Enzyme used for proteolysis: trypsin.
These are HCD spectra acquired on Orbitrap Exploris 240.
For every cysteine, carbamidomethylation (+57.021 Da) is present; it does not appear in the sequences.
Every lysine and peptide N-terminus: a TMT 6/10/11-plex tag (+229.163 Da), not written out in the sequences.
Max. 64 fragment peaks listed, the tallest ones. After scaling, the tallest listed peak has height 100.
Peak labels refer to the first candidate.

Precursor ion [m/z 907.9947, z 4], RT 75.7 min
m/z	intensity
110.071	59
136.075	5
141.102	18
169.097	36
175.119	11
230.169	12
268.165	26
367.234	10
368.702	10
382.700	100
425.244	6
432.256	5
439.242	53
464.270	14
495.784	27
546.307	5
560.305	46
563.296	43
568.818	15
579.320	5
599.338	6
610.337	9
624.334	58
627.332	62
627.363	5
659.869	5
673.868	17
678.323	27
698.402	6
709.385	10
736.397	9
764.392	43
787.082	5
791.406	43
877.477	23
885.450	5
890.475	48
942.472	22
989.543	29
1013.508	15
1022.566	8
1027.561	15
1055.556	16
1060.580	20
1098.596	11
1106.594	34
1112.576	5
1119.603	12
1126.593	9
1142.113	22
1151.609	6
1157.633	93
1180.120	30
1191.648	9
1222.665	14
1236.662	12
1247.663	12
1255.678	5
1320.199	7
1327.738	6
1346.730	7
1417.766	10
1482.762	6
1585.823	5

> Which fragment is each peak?
mz,ion
175.119,y1
432.256,y4
563.296,y5
678.323,y6
791.406,y7
890.475,y8
989.543,y9
1060.580,y10
1157.633,y11
579.320,y11^2
1327.738,y13
1585.823,y15
1106.594,y19^2
1142.113,y20^2
1191.648,y21^2
1255.678,y22^2
1320.199,y23^2
464.270,b2
627.332,b3
764.392,b4
382.700,b4^2
877.477,b5
439.242,b5^2
495.784,b6^2
1119.603,b7
560.305,b7^2
1247.663,b8
624.334,b8^2
1346.730,b9
673.868,b9^2
1417.766,b10
709.385,b10^2
1022.566,b14^2
1151.609,b16^2
1180.120,b17^2
787.082,b17^3
1236.662,b18^2
599.338,a3
736.397,a4
141.102,int(AP-CO)
169.097,int(AP)
268.165,int(VAP)
367.234,int(PAVV)
627.363,int(PKGD)
885.450,int(PKGDEE)
110.071,immonium H
136.075,immonium Y
230.169,cleaved tag

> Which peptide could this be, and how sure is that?
AYYHLLEQVAPKGDEEGIPAVVIDMSGLR (firm)